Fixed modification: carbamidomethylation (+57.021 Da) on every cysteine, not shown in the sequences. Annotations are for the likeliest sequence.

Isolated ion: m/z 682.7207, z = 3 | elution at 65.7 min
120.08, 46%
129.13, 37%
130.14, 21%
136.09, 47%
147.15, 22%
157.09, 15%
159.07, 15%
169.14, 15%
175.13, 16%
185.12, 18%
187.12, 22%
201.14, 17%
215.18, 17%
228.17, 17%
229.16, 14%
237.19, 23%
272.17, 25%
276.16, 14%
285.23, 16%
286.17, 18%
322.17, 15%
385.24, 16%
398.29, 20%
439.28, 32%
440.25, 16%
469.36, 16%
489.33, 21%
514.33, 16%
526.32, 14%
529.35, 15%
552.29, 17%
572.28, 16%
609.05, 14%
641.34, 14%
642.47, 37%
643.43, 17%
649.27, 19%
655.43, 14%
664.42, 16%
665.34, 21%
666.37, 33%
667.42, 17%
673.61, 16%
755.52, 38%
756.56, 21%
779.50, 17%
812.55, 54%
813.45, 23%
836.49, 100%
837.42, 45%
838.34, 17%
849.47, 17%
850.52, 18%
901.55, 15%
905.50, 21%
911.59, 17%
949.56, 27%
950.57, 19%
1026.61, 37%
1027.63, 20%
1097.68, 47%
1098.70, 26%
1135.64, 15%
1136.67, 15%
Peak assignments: 147.15 = y1+ +K; 276.16 = y2+ +E; 439.28 = y3+ +Y; 552.29 = y4+ +I; 666.37 = y5+ +N; 779.50 = y6+ +L; 836.49 = y7+ +G; 949.56 = y8+ +L; 1135.64 = y10+ +DA; 529.35 = b5+; 642.47 = b6+ +L; 755.52 = b7+ +L; 812.55 = b8+ +G; 911.59 = b9+ +V; 1026.61 = b10+ +D; 1097.68 = b11+ +A; 129.13 = y1-H2O+; 609.05 = y11-H2O++; 169.14 = b2-NH3+; 398.29 = b4-H2O+; 136.09 = immonium Y; 643.43 = b6+ iso1; 667.42 = y5+ iso1; 756.56 = b7+ iso1; 813.45 = b8+ iso1; 837.42 = y7+ iso1; 1027.63 = b10+ iso1; 1098.70 = b11+ iso1
Suggested sequence: KGTELLLGVDALGLNIYEK (0.99)
Calculated monoisotopic mass: 2045.1409 Da | Error: -0.3 ppm | Explained intensity: 56% | Bond coverage: 14 of 18 | Precursor neutral mass: 2045.140 Da

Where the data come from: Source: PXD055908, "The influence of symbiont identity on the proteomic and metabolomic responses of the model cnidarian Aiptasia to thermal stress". The biological source of the sample is Exaiptasia diaphana. Sample conditions: material: host tissue fraction (symbionts removed). Protease for the digest: trypsin. Data were collected with HCD fragmentation on Orbitrap Fusion Lumos. The fragment scans are low resolution (about ±0.5 m/z).